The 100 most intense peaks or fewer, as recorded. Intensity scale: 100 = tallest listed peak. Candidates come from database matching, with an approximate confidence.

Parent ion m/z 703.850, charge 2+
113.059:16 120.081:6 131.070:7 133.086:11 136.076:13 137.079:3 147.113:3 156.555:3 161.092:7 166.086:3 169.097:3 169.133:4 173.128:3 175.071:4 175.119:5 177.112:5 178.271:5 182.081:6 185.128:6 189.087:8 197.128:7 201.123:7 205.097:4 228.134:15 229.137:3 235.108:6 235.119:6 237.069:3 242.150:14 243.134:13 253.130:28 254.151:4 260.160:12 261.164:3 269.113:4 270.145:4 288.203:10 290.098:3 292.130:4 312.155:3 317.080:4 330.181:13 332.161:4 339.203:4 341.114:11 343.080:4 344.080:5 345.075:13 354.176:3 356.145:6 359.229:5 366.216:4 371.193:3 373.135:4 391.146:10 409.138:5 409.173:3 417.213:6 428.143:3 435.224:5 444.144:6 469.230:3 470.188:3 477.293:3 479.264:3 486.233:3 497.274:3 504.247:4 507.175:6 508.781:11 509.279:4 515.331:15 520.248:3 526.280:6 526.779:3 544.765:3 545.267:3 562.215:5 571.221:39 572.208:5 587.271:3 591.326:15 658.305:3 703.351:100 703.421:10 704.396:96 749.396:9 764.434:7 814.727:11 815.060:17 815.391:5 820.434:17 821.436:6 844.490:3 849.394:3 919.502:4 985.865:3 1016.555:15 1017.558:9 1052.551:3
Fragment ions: 253.130 is y2 +PH, 366.216 is y3 +I, 591.326 is y5 +PQ, 749.396 is y7 +GT, 820.434 is y8 +A, 919.502 is y9 +V, 1016.555 is y10 +P, 508.781 is y10^2, 189.087 is b2 +TS, 391.146 is b4 +SD, 587.271 is b6 +PV, 658.305 is b7 +A, 235.119 is y2-H2O, 373.135 is b4-H2O, 470.188 is b5-H2O, 161.092 is a2, 228.134 is int VAG, 290.098 is int SSD, 312.155 is int DPV, 339.203 is int PQI, 229.137 is int VAG isotope, 509.279 is y10^2 isotope, 821.436 is y8 isotope, 1017.558 is y10 isotope
ID: TSSDPVAGTPQIPH
Probability: 99%
Competing matches: nothing close
PTMs: none; Theoretical neutral mass: 1405.6838 Da; Intensity explained: 23%; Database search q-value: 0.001; Protein's organism: Mus musculus; Neutral mass: 1405.685 Da; Peptide ends: one end was not made by the enzyme; Residues the ladder does not order: T1-S2, S3-D4, G8-T9, P10-Q11, P13-H14

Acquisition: Organism of origin: Mus musculus. Nuclear lysate anti-RUNX1 immunoprecipitation; chloroform/methanol cleanup, DTT/iodoacetamide, trypsin digestion, C18 cleanup; nano-LC C18 50 cm, 155 min gradient. Sample conditions: strain: CM+ leukemia cells (Cbfb+/56M, Mx1-Cre+), mixed C57BL/6;129S background; material: leukemia cells, nuclear lysate; health: acute myeloid leukemia; treatment: vehicle (DMSO); time: 24 h; extract: anti-RUNX1 immunoprecipitation. Digestion: trypsin. Instrument = Orbitrap Fusion Lumos; fragmentation = HCD.